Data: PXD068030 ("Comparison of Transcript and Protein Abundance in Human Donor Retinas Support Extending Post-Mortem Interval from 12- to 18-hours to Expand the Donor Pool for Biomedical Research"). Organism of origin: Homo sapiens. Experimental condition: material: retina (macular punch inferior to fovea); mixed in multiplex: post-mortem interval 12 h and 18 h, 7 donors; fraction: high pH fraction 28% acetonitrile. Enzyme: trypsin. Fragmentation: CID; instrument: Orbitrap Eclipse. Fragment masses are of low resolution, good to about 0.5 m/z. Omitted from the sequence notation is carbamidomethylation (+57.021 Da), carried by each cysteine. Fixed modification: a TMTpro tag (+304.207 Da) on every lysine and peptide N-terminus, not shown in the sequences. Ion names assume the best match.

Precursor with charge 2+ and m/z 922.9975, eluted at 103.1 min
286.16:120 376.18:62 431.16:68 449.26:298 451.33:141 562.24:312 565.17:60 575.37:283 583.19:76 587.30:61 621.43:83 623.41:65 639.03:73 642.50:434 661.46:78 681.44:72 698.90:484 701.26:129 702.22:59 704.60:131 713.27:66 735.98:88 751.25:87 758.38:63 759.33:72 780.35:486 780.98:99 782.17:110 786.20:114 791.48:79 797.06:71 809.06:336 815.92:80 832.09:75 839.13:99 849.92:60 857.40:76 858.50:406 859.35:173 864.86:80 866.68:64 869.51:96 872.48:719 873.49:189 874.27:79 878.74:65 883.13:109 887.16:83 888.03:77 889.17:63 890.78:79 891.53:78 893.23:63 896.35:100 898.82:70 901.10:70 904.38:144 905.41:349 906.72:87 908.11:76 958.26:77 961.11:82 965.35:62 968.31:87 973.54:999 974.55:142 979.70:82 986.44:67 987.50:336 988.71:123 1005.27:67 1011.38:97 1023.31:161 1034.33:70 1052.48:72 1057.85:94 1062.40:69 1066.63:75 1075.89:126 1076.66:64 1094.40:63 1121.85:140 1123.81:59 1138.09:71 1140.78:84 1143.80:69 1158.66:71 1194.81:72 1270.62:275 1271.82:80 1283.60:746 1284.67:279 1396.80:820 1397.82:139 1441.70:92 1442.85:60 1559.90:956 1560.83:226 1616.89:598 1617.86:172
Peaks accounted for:
m/z 286.16: y3
m/z 449.26: y4
m/z 562.24: y5
m/z 661.46: y6
m/z 872.48: y8
m/z 987.50: y9
m/z 1270.62: y11
m/z 1441.70: y13
m/z 575.37: b3
m/z 858.50: b5
m/z 973.54: b6
m/z 1283.60: b9
m/z 1396.80: b10
m/z 1559.90: b11
m/z 1616.89: b12
m/z 431.16: y4-H2O
m/z 758.38: y7-NH3
m/z 1052.48: b7-H2O
m/z 859.35: b5 M+1
m/z 873.49: y8 M+1
m/z 974.55: b6 M+1
m/z 1271.82: y11 M+1
m/z 1284.67: b9 M+1
m/z 1397.82: b10 M+1
m/z 1442.85: y13 M+1
m/z 1560.83: b11 M+1
m/z 1617.86: b12 M+1
Plausible peptides:
  VGNPWDPNVLYGPL | 0.99
Chemical formula: C81[13C]7H130N18[15N]2O23
Calculated mass: 1843.9793 Da
Explained intensity: 53%
Source protein: Alpha-aminoadipic semialdehyde dehydrogenase (ALDH7A1, P49419)
Protein's organism: Homo sapiens
Neutral mass: 1843.980 Da
Order not fixed by the main ion series: G2-N3, P4-W5, P7-N8, P13-L14